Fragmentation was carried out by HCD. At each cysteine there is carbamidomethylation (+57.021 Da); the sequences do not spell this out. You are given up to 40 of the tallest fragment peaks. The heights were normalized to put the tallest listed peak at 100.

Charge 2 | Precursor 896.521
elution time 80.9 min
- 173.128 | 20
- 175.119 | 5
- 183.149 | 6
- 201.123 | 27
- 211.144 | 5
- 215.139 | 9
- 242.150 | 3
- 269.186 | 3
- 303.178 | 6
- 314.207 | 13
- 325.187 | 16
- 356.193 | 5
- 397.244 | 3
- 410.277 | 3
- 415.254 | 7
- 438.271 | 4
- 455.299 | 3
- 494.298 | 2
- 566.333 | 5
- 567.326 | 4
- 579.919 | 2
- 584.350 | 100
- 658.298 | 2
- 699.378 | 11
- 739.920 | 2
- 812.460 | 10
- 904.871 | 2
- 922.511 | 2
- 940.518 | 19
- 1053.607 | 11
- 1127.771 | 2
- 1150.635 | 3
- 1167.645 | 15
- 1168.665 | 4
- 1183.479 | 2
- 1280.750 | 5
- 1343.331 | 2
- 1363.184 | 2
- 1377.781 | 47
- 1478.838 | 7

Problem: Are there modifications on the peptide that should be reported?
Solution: No, nothing to report.

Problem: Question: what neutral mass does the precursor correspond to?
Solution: That works out to 1791.027 Da: (m/z − 1.00728) × 2.

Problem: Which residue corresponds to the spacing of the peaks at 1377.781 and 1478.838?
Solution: A difference of 101.057 is observed; it matches threonine (T), residue mass 101.048.

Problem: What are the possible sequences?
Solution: SLLTPLNLQIDPAIQR
Probability correct: 0.99

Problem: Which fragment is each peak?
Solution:
173.128	a2
175.119	y1
183.149	int. PL-CO
201.123	b2
211.144	int. PL
215.139	int. LT
242.150	int. LQ
303.178	y2
314.207	b3
325.187	int. PLN
356.193	int. NLQ
397.244	b4-H2O
415.254	b4
438.271	int. PLNL
494.298	b5-H2O
566.333	int. PLNLQ
567.326	y5-NH3
584.350	y5
699.378	y6
739.920	y13^2
812.460	y7
922.511	y8-H2O
940.518	y8
1053.607	y9
1167.645	y10
1377.781	y12
1478.838	y13

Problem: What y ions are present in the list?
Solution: y1, y2, y5, y6, y7, y8, y9, y10, y12 and y13.

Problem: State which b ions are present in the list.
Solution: b2, b3 and b4.